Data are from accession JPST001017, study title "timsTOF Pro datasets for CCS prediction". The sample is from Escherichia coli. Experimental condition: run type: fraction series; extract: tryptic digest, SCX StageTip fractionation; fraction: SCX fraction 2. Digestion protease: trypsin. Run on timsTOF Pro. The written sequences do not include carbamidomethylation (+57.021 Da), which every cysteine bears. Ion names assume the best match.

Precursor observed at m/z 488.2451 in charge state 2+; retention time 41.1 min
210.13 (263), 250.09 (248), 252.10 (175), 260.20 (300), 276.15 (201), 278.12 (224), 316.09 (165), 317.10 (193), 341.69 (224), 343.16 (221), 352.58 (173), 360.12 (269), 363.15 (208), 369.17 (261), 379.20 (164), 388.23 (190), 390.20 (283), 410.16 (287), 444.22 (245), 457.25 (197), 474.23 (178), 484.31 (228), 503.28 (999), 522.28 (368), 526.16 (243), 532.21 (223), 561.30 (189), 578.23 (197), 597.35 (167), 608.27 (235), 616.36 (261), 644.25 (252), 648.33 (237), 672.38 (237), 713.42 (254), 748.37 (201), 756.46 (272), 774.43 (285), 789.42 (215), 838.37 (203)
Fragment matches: y4 at 503.28 | y3 at 390.20 | b3 at 360.12 | y5 at 616.36 | y2 at 276.15
Peptide call: (-17.03)-QTM(+15.99)LINEK
Certainty: 95%
Modified residues: cyclisation to pyroglutamate on the N-terminus and oxidation on M3
Calculated mass: 974.4743 Da
Error: +1.4 ppm
Intensity explained: 20%
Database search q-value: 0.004
Source protein: Probable Fe(2+)-trafficking protein (yggX, P0A8P4)
Protein's organism: Escherichia coli
Measured neutral mass: 974.476 Da
Order taken from the database: Q1-M3, E7-K8